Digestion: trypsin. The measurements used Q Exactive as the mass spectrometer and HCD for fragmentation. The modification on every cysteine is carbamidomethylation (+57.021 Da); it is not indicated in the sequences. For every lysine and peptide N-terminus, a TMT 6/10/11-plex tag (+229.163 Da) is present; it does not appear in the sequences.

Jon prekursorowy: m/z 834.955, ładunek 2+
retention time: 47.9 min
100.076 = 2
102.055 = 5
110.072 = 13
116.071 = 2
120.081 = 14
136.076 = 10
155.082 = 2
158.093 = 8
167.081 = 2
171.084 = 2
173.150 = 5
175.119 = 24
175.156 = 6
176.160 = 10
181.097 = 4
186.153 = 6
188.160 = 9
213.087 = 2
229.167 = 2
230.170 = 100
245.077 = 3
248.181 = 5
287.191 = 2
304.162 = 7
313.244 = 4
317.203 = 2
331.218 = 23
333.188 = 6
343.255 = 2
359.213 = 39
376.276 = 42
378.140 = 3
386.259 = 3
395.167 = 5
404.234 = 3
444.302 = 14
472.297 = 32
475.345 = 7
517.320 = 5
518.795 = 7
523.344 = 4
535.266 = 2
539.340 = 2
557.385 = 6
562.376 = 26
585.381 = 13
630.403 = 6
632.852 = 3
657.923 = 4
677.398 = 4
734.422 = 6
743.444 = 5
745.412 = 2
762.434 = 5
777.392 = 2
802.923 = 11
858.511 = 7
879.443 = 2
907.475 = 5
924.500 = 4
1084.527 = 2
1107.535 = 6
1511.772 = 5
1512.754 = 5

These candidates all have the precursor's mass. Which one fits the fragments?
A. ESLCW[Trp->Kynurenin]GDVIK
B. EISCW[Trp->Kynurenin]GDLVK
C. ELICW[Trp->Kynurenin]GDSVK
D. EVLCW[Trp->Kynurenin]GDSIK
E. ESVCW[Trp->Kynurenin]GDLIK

(C)
The b and y ion matches total 2 for A, 4 for B, 12 for C, 2 for D and 2 for E.

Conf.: high, 90%
Fragment matches: y1 = 376.28; y2 = 475.35; y3 = 562.38; y4 = 677.40; y5 = 734.42; y6 = 924.50; y7 = 1084.53; b1 = 359.21; b2 = 472.30; b3 = 585.38; b4 = 745.41; b7 = 1107.54; y6-17 = 907.48; a1 = 331.22; a2 = 444.30; a3 = 557.39; imm(E) = 102.06; whole tag = 230.17